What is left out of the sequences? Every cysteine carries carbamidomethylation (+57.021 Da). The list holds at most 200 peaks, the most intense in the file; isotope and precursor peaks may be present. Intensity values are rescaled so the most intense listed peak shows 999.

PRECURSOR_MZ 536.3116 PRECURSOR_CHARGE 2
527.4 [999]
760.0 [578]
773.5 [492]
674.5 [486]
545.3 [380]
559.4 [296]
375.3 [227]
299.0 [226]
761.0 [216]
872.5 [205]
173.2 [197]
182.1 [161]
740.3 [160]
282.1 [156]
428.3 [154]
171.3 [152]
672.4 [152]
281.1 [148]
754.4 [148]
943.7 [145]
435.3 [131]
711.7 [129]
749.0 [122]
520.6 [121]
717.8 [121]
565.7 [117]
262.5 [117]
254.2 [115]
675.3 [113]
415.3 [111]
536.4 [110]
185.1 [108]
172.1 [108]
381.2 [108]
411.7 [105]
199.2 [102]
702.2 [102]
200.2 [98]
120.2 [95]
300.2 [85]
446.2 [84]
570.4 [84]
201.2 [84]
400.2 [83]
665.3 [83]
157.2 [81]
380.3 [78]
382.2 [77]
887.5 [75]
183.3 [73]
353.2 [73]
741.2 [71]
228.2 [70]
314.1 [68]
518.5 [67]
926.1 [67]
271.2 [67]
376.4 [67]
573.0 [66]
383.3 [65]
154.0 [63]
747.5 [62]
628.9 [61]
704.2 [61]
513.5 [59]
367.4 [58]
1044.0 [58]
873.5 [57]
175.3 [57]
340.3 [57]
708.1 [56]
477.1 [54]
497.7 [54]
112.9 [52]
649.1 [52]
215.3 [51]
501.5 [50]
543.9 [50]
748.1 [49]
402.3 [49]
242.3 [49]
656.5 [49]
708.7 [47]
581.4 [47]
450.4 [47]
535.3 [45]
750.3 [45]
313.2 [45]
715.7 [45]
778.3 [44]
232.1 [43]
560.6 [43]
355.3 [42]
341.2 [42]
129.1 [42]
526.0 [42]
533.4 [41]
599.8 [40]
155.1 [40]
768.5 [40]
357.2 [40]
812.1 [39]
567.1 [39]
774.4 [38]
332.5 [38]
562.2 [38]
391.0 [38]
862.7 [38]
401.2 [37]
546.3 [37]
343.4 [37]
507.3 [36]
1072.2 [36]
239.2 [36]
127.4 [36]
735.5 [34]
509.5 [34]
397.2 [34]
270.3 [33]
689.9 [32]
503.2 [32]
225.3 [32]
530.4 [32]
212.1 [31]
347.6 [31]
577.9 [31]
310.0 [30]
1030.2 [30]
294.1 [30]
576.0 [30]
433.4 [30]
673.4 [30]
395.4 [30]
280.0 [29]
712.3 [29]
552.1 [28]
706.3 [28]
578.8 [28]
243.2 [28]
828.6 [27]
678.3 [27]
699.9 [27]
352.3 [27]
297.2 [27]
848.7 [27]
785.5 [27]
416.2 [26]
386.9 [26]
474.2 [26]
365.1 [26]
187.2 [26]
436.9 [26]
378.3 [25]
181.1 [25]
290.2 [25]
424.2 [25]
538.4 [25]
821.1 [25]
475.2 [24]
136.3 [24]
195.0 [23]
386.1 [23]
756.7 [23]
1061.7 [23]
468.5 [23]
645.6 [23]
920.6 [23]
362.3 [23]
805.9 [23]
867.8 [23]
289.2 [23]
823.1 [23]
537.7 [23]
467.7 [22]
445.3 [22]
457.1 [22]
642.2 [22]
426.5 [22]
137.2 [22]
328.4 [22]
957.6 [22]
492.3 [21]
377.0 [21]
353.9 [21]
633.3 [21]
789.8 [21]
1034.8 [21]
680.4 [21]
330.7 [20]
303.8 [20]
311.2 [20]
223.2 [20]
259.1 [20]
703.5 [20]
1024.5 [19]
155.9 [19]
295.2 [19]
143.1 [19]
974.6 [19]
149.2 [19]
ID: QAVVEAVLSR - 0.99
Precursor error: +0.2 ppm
Share of listed intensity explained: 22%
Peak assignments: 157.2 (y1-H2O); 175.3 (y1); 182.1 (b2-H2O); 281.1 (b3-H2O); 282.1 (b3-NH3); 299.0 (b3); 375.3 (y3); 376.4 (y3 M+1); 380.3 (b4-H2O); 381.2 (b4-NH3); 545.3 (y5); 546.3 (y5 M+1); 674.5 (y6); 773.5 (y7); 774.4 (y7 M+1); 872.5 (y8); 873.5 (y8 M+1); 943.7 (y9)

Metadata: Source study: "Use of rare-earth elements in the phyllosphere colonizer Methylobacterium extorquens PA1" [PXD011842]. Sampled organism(s): Methylorubrum extorquens PA1. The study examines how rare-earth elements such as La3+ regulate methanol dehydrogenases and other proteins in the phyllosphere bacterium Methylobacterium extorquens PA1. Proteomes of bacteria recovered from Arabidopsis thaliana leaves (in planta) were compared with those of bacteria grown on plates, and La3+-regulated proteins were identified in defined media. Sample conditions: strain: PA1; material: bacterial cells. Proteolysis: trypsin. The measurements used Orbitrap Fusion as the mass spectrometer and HCD for fragmentation. Expect fragment mass errors of up to 0.5 m/z.